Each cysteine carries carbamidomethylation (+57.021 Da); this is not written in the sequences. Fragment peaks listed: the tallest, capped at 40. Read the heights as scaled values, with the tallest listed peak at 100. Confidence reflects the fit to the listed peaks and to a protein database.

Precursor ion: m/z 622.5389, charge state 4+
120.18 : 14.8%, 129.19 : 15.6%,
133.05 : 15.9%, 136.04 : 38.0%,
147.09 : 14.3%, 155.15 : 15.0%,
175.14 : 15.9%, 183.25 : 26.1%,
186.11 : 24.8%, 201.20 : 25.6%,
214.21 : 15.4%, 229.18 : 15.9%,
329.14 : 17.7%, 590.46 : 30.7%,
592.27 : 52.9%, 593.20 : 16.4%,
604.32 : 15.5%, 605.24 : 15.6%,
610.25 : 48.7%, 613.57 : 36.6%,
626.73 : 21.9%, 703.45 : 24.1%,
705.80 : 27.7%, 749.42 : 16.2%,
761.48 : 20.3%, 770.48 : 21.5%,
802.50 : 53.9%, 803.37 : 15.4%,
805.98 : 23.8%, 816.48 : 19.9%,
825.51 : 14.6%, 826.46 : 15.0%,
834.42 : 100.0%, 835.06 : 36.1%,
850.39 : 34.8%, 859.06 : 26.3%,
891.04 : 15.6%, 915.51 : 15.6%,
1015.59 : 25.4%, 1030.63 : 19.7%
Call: QTYCGPIGAEYM(ox)HITSTEEKR
Posterior probability: 90%
Modifications: oxidation on M12
Molecular formula: C105H163N29O37S2
Calculated mass: 2486.1206 Da
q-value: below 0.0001
Observed mass: 2486.126 Da
Residues the ladder does not order: Q1-G5, Y11-I14, S16-K20
Marked peaks: 136.04 [immonium Y], 175.14 [y1], 592.27 [b5-18], 593.20 [b5-18 13C], 610.25 [b5], 626.73 [y16^3], 705.80 [y11^2], 749.42 [y6], 761.48 [y12-18^2], 770.48 [y12^2], 802.50 [b7-18], 805.98 [y13^2], 825.51 [y14-18^2], 834.42 [y14^2], 850.39 [y7], 891.04 [y15^2]

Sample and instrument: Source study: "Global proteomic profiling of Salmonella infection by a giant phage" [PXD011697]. Organism: Salmonella phage SPN3US. Recorded for this sample: material: cells; medium: M9CA medium with glucose. The protease used was trypsin. The mass spectrometer used for acquisition was Orbitrap Fusion Lumos. Expect fragment mass errors of up to 0.5 m/z.